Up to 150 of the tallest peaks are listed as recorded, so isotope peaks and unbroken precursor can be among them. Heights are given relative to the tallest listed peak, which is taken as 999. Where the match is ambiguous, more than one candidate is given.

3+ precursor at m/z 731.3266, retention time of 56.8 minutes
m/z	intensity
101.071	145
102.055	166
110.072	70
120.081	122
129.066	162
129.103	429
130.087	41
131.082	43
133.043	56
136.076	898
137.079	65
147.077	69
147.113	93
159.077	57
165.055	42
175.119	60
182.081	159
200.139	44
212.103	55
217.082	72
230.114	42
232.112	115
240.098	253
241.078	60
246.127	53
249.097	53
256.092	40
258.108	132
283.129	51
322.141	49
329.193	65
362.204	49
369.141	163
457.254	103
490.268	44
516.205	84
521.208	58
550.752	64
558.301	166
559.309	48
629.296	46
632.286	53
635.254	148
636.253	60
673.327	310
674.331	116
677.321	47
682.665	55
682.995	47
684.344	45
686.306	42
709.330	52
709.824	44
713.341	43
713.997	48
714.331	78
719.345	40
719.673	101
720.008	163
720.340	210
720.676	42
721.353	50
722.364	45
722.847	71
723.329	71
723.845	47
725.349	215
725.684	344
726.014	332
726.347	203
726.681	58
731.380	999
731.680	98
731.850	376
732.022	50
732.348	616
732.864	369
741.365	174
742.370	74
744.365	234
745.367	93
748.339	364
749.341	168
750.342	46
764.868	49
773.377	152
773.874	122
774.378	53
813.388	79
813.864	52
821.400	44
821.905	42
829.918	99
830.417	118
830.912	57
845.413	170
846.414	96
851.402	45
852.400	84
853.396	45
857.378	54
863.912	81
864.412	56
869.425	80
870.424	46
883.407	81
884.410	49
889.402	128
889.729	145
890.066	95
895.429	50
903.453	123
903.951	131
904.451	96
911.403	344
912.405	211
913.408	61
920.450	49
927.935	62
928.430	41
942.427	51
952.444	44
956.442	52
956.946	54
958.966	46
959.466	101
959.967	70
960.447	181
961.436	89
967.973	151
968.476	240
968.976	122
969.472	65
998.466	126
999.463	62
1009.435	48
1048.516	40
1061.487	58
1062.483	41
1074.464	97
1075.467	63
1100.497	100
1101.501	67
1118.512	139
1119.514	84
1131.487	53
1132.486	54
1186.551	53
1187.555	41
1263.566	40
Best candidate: [-17.0265]-QHGNTGGLYYGTDTADTGAGPR - 99%
Modified residues: cyclisation to pyroglutamate on the N-terminus
Elemental formula: C92H134N28O35
Calculated monoisotopic mass: 2190.9566 Da
Precursor error: +0.6 ppm
Backbone bonds with an ion: 15 of 21
Order taken from the database: Q1-H2, G3-T5, G18-A19, G20-P21
Assigned peaks: 175.119 [y1], 329.193 [y3], 457.254 [y5], 558.301 [y6], 673.327 [y7], 744.365 [y8], 845.413 [y9], 960.447 [y10], 1061.487 [y11], 1118.512 [y12], 249.097 [b2], 521.208 [b5], 635.254 [b7], 748.339 [b8], 911.403 [b9], 1074.464 [b10], 1131.487 [b11], 1009.435 [b21++], 942.427 [y10-H2O], 1100.497 [y12-H2O], 550.752 [y12-H2O++], 1263.566 [y13-H2O], 632.286 [y13-H2O++], 720.340 [a8], 883.407 [a9], 212.103 [TGA-H2O internal], 230.114 [TGA internal], 322.141 [YGT internal], 101.071 [imm(Q)], 110.072 [imm(H)], 136.076 [imm(Y)], 137.079 [imm(Y) M+1], 559.309 [y6 M+1], 636.253 [b7 M+1], 674.331 [y7 M+1], 745.367 [y8 M+1], 749.341 [b8 M+1], 750.342 [b8 M+2], 846.414 [y9 M+1], 884.410 [a9 M+1], 912.405 [b9 M+1], 913.408 [b9 M+2], 1062.483 [y11 M+1], 1075.467 [b10 M+1], 1101.501 [y12-H2O M+1], 1119.514 [y12 M+1], 1132.486 [b11 M+1]

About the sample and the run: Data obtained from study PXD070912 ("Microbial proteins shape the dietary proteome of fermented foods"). Experimental condition: material: tempeh; extract: SDS lysate, S-Trap tryptic peptides. Digestion: trypsin. Fragmentation was carried out by HCD, with Orbitrap Exploris 480 as the instrument.